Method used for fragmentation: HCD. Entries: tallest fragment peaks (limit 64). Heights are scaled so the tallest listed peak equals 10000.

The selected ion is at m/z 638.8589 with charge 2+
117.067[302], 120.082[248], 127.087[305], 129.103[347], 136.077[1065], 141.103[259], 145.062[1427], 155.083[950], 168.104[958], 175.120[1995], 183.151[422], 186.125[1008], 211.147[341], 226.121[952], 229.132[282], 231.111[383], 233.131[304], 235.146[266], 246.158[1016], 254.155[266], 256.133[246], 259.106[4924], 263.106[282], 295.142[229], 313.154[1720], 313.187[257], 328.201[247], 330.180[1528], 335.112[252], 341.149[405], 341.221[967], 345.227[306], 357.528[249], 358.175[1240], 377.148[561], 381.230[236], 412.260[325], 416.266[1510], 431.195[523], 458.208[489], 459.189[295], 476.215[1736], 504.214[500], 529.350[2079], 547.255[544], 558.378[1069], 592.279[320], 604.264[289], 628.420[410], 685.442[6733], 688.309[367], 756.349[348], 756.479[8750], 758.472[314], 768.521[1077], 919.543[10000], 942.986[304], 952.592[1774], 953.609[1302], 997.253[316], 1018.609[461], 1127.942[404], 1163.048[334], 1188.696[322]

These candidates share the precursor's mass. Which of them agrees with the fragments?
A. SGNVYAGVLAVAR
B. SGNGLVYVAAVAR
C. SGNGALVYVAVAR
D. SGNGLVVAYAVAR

Result: A, SGNVYAGVLAVAR.

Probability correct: 0.99
Matched peaks:
| m/z | ion |
|---|---|
| 117.07 | a2 |
| 136.08 | imm. Y |
| 145.06 | b2 |
| 175.12 | y1 |
| 229.13 | y2-17 |
| 231.11 | a3 |
| 246.16 | y2 |
| 259.11 | b3 |
| 328.20 | y3-17 |
| 330.18 | a4 |
| 341.15 | b4-17 |
| 341.22 | AGVL internal |
| 345.23 | y3 |
| 358.18 | b4 |
| 416.27 | y4 |
| 504.21 | b5-17 |
| 529.35 | y5 |
| 592.28 | b6 |
| 628.42 | y6 |
| 685.44 | y7 |
| 756.48 | y8 |
| 919.54 | y9 |
| 1018.61 | y10 |